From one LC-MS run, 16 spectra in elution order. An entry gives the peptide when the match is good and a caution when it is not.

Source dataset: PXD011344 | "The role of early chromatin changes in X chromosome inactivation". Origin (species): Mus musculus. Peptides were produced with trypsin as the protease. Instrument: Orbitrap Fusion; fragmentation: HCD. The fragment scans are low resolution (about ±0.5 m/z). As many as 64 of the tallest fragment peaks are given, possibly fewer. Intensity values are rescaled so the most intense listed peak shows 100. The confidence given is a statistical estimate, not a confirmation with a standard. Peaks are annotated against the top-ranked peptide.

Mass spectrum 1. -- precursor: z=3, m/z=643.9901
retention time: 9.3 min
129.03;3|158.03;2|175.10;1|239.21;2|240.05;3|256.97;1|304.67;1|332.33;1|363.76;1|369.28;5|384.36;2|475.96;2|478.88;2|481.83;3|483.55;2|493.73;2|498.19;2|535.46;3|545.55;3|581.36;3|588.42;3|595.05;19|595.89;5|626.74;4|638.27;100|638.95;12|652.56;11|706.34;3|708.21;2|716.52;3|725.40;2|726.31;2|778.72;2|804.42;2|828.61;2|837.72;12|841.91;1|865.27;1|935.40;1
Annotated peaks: 158.03: y1-NH3, 240.05: b2-NH3, 369.28: b3-NH3, 545.55: y10²⁺, 595.05: y11²⁺, 638.27: p-H2O³⁺, 652.56: y12²⁺, 706.34: b12²⁺, 716.52: y13²⁺, 725.40: b6-NH3, 828.61: y15-H2O²⁺, 837.72: y15²⁺
Peptide call: QQELKDVGNRDQMAAAR 0.90

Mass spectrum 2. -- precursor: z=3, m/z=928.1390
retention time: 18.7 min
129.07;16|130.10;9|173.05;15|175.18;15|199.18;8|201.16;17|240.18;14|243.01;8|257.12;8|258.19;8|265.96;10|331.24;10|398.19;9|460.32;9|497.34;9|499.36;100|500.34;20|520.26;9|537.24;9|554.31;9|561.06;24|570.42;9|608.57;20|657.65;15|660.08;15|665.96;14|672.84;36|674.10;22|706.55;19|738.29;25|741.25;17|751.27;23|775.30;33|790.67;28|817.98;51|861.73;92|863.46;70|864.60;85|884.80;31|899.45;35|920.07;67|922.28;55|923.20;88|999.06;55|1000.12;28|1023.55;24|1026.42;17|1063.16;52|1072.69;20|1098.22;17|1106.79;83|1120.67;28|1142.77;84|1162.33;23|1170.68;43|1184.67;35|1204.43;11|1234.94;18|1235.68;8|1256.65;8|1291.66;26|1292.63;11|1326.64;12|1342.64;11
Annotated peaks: 173.05: a2, 175.18: y1, 201.16: b2, 499.36: y4, 500.34: y4+i, 554.31: b5-NH3, 561.06: y10²⁺, 738.29: y20³⁺, 775.30: b14²⁺, 861.73: y23³⁺, 899.45: y24³⁺, 920.07: b17-H2O²⁺, 922.28: p-H2O³⁺, 999.06: y17²⁺, 1023.55: y9, 1063.16: y19²⁺, 1106.79: y20²⁺, 1120.67: y10, 1142.77: b21²⁺, 1170.68: y21²⁺, 1234.94: y22²⁺, 1291.66: y23²⁺
Peptide call: SINQQSGAHVELQRNPPPNTDPNLR 0.90

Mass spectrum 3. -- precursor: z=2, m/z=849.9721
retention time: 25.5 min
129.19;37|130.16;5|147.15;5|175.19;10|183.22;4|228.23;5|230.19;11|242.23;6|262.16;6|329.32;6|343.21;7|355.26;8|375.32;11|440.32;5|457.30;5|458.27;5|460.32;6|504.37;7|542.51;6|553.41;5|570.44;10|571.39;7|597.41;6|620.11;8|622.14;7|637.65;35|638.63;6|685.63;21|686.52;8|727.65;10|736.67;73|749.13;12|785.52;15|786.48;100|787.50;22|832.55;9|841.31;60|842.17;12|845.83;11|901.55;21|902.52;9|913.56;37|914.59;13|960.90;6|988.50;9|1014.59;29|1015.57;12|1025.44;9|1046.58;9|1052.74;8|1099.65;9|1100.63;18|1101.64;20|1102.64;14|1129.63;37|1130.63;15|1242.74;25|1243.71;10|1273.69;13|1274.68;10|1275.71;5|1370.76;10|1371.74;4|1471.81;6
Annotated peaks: 175.19: y1, 228.23: b2, 262.16: y2, 329.32: b3, 375.32: y3, 440.32: b4-NH3, 457.30: b4, 504.37: y4, 542.51: a5, 553.41: b5-NH3, 570.44: b5, 622.14: y11²⁺, 685.63: b6 or y12²⁺, 727.65: y13-H2O²⁺, 736.67: y13²⁺, 786.48: y7, 787.50: y7+i, 841.31: p-H2O²⁺, 901.55: y8, 902.52: y8+i, 913.56: b8, 914.59: b8+i, 1014.59: y9, 1015.57: y9+i, 1129.63: y10, 1130.63: y10+i, 1242.74: y11, 1243.71: y11+i, 1370.76: y12, 1371.74: y12+i, 1471.81: y13
Peptide call: KVTQLDLDGPKELSR 0.99

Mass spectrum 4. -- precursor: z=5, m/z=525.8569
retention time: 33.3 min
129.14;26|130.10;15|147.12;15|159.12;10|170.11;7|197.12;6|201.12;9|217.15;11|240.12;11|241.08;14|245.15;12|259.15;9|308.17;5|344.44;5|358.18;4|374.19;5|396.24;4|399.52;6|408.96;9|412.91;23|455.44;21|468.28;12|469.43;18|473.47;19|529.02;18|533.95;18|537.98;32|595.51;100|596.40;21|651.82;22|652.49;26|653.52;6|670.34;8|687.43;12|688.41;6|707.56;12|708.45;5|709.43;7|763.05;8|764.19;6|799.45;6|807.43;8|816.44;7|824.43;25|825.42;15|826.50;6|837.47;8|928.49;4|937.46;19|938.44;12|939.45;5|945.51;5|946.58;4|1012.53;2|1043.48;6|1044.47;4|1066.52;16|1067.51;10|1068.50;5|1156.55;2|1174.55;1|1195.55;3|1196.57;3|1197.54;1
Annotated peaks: nothing assigned
Peptide call: no peptide assigned

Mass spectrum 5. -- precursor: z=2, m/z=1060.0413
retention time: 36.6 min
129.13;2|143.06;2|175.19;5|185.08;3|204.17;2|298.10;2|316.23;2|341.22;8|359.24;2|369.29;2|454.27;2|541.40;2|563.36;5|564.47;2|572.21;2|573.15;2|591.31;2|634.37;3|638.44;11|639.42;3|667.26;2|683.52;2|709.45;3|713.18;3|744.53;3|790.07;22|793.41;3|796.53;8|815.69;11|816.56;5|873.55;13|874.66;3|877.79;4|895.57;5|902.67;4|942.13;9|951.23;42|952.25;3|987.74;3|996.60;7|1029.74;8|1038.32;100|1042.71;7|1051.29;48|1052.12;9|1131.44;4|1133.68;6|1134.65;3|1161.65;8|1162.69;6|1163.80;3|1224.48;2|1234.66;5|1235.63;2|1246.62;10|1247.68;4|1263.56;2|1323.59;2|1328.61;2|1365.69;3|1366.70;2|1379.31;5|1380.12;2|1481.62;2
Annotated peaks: 175.19: y1, 298.10: b3, 341.22: y3-H2O, 359.24: y3, 541.40: b5, 638.44: y12²⁺, 744.53: y7, 790.07: y14²⁺, 873.55: y8, 874.66: y8+i, 1051.29: p-H2O²⁺, 1131.44: b10, 1246.62: b11, 1247.68: b11+i
Peptide call: TPVKDRFSAEDEALSNIAR 0.90

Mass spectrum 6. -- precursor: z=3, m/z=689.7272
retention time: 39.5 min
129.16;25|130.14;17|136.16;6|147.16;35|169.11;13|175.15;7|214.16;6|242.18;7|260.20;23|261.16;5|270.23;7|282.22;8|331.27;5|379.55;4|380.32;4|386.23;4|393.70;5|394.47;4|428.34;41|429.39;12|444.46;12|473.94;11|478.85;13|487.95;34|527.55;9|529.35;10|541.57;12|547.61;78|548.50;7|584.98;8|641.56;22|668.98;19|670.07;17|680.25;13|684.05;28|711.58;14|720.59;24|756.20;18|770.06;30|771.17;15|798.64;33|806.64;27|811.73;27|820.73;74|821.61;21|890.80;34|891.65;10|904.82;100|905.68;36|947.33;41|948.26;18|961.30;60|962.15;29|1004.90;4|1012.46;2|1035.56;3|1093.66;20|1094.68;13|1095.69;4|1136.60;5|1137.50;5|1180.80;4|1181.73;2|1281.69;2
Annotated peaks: 129.16: a1 or y1-H2O, 147.16: y1, 242.18: y2-H2O, 260.20: y2, 331.27: y3, 428.34: y4, 429.39: y4+i, 444.46: b8²⁺, 487.95: b9²⁺, 527.55: b10-H2O²⁺, 529.35: y5, 547.61: y11²⁺ or b16³⁺, 584.98: b11²⁺, 641.56: y13²⁺ or b12²⁺, 684.05: p-H2O³⁺, 711.58: b14-H2O²⁺ or y7-H2O, 720.59: b14²⁺, 770.06: b15²⁺, 811.73: b16-H2O²⁺, 820.73: b16²⁺, 904.82: b18²⁺, 961.30: b19²⁺, 1093.66: y11, 1094.68: y11+i, 1180.80: y12, 1181.73: y12+i
Peptide call: RRSPAAFTSPPIGTVTPALK 0.99

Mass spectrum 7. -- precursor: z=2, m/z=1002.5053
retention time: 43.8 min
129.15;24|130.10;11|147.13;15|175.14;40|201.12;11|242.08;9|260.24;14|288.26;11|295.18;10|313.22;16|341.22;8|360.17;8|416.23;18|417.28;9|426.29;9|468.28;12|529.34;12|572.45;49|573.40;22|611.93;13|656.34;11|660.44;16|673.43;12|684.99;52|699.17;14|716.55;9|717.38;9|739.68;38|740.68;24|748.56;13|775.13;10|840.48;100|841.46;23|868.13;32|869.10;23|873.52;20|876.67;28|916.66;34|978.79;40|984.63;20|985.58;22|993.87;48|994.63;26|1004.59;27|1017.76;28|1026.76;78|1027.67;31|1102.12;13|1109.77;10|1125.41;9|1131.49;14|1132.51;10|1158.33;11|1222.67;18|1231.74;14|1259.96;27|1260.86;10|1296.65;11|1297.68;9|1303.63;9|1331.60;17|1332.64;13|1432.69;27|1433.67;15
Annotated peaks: 129.15: y1-H2O, 147.13: y1, 242.08: y2-H2O, 260.24: y2, 572.45: y5, 573.40: y5+i, 656.34: b6, 673.43: y6, 739.68: y13²⁺, 873.52: y8, 984.63: y9-NH3, 985.58: b9-H2O, 993.87: p-H2O²⁺, 1131.49: b10, 1132.51: b10+i, 1331.60: b12, 1332.64: b12+i, 1432.69: b13, 1433.67: b13+i
Peptide call: SREGPEAEFQSLTPSQIK 0.90

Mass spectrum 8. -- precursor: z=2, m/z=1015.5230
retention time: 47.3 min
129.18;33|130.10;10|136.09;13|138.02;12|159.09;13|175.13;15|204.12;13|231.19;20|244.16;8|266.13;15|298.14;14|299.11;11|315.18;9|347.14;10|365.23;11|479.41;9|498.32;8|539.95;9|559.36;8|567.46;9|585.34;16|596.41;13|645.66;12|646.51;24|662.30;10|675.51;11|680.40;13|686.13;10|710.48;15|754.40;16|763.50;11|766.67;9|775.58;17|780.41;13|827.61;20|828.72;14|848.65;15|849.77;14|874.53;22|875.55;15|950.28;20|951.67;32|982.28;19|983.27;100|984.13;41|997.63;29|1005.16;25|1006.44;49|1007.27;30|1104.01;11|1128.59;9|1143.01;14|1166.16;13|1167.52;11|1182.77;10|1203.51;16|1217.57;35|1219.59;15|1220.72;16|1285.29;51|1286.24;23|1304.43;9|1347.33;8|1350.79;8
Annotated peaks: 266.13: b2, 347.14: b3-H2O, 365.23: b3, 479.41: b4, 559.36: b5-NH3, 662.30: y6-H2O, 675.51: b6, 680.40: y6, 775.58: a7 or b14²⁺, 827.61: y7, 828.72: y7+i, 874.53: b8, 875.55: b8+i, 951.67: y17²⁺, 1006.44: p-H2O²⁺, 1203.51: b11, 1350.79: b12
Peptide call: KHVNPVQALSEFKAM(+15.99)DSI 0.99

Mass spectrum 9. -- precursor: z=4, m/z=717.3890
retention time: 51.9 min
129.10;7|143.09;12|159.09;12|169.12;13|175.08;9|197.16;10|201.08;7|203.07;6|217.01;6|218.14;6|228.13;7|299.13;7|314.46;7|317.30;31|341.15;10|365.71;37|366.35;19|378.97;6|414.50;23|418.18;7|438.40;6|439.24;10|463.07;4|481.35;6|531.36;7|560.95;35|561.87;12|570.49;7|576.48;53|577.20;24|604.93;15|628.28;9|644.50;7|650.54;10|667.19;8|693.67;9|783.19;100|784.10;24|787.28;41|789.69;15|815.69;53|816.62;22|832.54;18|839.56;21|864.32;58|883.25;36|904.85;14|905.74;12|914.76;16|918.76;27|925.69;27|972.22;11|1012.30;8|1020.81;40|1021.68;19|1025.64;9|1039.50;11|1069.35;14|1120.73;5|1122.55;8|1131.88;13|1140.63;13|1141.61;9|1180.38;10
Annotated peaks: 175.08: y1, 317.30: b7²⁺, 365.71: b8²⁺, 414.50: b9²⁺, 439.24: b5, 463.07: b10²⁺, 560.95: y11²⁺, 576.48: y17³⁺, 815.69: y16²⁺, 864.32: y17²⁺, 914.76: y18²⁺, 972.22: y19²⁺, 1020.81: y20²⁺, 1039.50: b11, 1069.35: y21²⁺, 1120.73: y11, 1122.55: b12-H2O, 1140.63: b12, 1141.61: b12+i
Peptide call: GPAGRPPPPPDTPPLSPDGPLRIPASGPR 0.90

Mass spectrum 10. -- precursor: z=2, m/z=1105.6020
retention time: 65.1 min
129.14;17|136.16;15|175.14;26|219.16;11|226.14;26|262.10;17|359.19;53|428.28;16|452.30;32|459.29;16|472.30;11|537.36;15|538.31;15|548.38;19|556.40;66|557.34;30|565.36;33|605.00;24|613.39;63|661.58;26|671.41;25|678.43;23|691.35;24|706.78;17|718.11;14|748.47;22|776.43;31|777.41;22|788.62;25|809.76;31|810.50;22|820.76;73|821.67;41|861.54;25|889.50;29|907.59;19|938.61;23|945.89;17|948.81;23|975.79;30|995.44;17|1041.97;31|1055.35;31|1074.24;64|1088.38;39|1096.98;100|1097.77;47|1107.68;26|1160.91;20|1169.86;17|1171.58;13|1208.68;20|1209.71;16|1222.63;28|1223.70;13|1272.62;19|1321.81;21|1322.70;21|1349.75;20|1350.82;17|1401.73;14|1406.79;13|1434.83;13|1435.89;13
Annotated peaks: 129.14: y1-H2O, 136.16: imm Y, 459.29: y5 or b4-H2O, 556.40: y6, 557.34: y6+i, 605.00: b10²⁺, 613.39: y7, 661.58: b11²⁺, 718.11: b12²⁺, 748.47: b6, 776.43: y8, 861.54: b7, 889.50: y9, 975.79: y18²⁺, 1096.98: p-H2O²⁺, 1208.68: b10, 1209.71: b10+i, 1321.81: b11, 1322.70: b11+i, 1349.75: y13, 1350.82: y13+i, 1434.83: b12, 1435.89: b12+i
Peptide call: FISEDRLPHLLLYGPPGTGK 0.99

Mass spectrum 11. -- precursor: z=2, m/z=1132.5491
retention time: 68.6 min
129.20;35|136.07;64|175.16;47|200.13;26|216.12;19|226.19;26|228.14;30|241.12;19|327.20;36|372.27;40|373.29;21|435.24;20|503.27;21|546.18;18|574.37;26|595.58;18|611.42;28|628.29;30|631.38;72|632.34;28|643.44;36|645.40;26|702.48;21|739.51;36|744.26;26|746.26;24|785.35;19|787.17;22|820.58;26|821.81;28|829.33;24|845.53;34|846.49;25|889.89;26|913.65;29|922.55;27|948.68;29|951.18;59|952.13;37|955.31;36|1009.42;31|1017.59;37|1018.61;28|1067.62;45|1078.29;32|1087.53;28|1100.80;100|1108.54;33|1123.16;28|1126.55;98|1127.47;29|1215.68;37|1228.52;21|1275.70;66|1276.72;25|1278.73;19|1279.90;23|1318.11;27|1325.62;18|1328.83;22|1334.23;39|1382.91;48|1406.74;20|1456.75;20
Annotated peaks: 129.20: y1-H2O, 200.13: y2-H2O, 435.24: b4, 503.27: y4, 546.18: b5-H2O, 574.37: y5, 628.29: y6-NH3, 645.40: y6, 785.35: y14²⁺, 829.33: y8, 951.18: y17²⁺, 1087.53: y10, 1215.68: y11, 1328.83: y12, 1456.75: y13
Peptide call: SM(+15.99)EAEMIQLQEELAAAERAK 0.85 / none of these 0.15

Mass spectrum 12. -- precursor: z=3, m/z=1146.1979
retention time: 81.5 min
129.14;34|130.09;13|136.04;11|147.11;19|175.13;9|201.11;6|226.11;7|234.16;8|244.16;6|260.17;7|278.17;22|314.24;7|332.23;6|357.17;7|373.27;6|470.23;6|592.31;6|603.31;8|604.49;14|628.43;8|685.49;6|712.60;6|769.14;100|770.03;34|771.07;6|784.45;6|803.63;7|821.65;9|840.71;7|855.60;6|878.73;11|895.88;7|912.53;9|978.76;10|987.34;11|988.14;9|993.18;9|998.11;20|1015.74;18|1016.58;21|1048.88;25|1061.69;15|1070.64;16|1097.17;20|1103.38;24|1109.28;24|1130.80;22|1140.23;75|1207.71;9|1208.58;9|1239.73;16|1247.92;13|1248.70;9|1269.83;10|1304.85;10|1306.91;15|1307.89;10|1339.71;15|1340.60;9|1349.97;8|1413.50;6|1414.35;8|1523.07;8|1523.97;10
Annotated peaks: 129.14: y1-H2O, 147.11: y1, 260.17: y2-H2O, 278.17: y2, 373.27: y3-H2O, 592.31: y5, 604.49: y10²⁺, 712.60: b12²⁺, 769.14: b13²⁺, 784.45: y14²⁺, 978.76: y26³⁺ or b17²⁺, 987.34: b26³⁺, 1070.64: y9, 1140.23: p-H2O³⁺, 1207.71: y10, 1239.73: b22-H2O²⁺, 1349.97: b24²⁺, 1414.35: b25-H2O²⁺, 1523.97: b27²⁺
Peptide call: FRCPEALFQPSFLGM(+15.99)ESCGIHETTFNSIMK 0.90

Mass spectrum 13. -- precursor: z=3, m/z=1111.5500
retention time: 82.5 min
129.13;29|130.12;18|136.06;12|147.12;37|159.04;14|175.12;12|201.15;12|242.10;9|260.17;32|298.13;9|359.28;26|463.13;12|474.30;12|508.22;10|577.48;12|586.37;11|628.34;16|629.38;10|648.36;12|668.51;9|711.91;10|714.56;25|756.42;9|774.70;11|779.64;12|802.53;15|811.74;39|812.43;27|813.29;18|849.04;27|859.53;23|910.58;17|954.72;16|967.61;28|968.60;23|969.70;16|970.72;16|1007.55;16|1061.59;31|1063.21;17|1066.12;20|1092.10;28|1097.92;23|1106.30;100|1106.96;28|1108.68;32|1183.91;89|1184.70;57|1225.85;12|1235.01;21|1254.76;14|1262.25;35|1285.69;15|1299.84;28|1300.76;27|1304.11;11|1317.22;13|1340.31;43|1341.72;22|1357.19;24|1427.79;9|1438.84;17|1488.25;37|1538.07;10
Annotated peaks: 129.13: a1 or y1-H2O, 136.06: imm Y, 147.12: y1, 260.17: y2, 359.28: y3, 474.30: y4, 577.48: b5, 586.37: b10²⁺, 648.36: b6, 711.91: y12²⁺, 714.56: b12²⁺, 811.74: y14²⁺ or b7, 910.58: b8, 967.61: y8, 1007.55: b9-NH3, 1063.21: b28³⁺, 1183.91: b21²⁺, 1299.84: b23²⁺ or b11, 1427.79: b12
Peptide call: RSLGYAYVNFQQPADAERALDTMNFDVIK 0.99

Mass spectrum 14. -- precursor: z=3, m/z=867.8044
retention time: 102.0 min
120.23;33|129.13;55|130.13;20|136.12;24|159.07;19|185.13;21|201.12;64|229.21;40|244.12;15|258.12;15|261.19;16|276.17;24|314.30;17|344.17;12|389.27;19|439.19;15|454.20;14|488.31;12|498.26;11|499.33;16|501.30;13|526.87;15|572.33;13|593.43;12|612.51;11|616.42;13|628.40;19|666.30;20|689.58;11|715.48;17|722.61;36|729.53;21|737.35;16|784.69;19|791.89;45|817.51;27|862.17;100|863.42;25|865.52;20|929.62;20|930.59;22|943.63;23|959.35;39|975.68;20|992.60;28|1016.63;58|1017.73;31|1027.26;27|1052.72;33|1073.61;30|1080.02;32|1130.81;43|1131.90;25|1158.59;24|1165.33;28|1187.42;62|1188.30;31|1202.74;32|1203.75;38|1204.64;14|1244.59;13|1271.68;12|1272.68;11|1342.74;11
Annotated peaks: 129.13: y1-H2O, 159.07: imm W, 201.12: a2, 229.21: b2, 258.12: y2-H2O, 276.17: y2, 314.30: a3, 389.27: y3, 439.19: b4-H2O, 488.31: y4, 572.33: b5, 616.42: y5, 666.30: y11²⁺, 722.61: y12²⁺, 729.53: y6, 791.89: y20³⁺, 862.17: p-H2O³⁺, 929.62: y8, 959.35: y16²⁺, 1016.63: y9, 1017.73: y9+i, 1130.81: y19²⁺, 1158.59: b10, 1187.42: y20²⁺, 1202.74: y10, 1271.68: b11, 1272.68: b11+i
Peptide call: EVLDDLTKEDLKWSSLLQVIEK 0.99

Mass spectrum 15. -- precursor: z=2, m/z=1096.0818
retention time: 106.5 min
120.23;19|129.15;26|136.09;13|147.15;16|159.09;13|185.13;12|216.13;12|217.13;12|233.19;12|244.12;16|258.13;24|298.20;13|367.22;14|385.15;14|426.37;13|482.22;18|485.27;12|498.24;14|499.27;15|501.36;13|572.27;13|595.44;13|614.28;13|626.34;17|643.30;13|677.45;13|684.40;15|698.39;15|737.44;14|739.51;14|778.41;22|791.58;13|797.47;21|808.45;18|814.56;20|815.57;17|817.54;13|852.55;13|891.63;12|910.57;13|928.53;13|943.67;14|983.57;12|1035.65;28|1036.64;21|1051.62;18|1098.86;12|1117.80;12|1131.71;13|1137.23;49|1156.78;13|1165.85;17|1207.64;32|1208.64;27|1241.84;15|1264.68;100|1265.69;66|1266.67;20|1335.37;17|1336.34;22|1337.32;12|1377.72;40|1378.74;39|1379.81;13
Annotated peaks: 120.23: imm F, 367.22: b4-H2O, 385.15: b4, 482.22: b5-NH3, 499.27: b5, 595.44: b6-NH3 or y12-H2O²⁺, 677.45: y6, 698.39: b7-NH3, 778.41: y7, 797.47: b8-NH3, 814.56: b8, 891.63: y8, 910.57: b9-NH3, 1035.65: y10, 1036.64: y10+i, 1156.78: b12, 1207.64: y12, 1208.64: y12+i, 1264.68: y13, 1265.69: y13+i, 1377.72: y14, 1378.74: y14+i
Peptide call: LGITNLCVIGGDGSLTGANLFR 0.90

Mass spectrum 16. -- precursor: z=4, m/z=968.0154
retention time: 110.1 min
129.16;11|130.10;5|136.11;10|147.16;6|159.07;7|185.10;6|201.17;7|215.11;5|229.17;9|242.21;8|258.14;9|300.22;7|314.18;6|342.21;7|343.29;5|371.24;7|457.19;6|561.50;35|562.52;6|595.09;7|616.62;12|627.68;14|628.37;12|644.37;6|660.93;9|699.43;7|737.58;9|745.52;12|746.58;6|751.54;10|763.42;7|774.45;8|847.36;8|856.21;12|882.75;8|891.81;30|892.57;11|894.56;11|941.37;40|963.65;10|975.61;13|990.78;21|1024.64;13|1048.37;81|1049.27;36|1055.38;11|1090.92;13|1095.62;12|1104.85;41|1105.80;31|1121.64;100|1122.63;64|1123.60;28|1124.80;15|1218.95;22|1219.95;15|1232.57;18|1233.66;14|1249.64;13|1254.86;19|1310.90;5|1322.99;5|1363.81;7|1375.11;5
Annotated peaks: 129.16: y1-H2O, 136.11: imm Y, 147.16: y1, 229.17: y2-NH3, 258.14: b3-H2O, 342.21: y3-NH3, 371.24: b4-H2O, 457.19: y4-NH3, 561.50: y10²⁺, 660.93: b19³⁺, 751.54: y6 or b7, 856.21: b16²⁺, 891.81: b17²⁺, 941.37: b18²⁺, 963.65: p-H2O⁴⁺, 990.78: b19²⁺, 1024.64: y9, 1048.37: b20²⁺, 1095.62: b21-H2O²⁺, 1104.85: b21²⁺, 1121.64: y10, 1218.95: b23²⁺, 1232.57: y11-NH3, 1233.66: y11-NH3+i, 1249.64: y11, 1310.90: b25²⁺, 1375.11: b26²⁺
Peptide call: STSIQSFKDKTISSSLAVVDLIDAIQPGCINYDLVK 0.90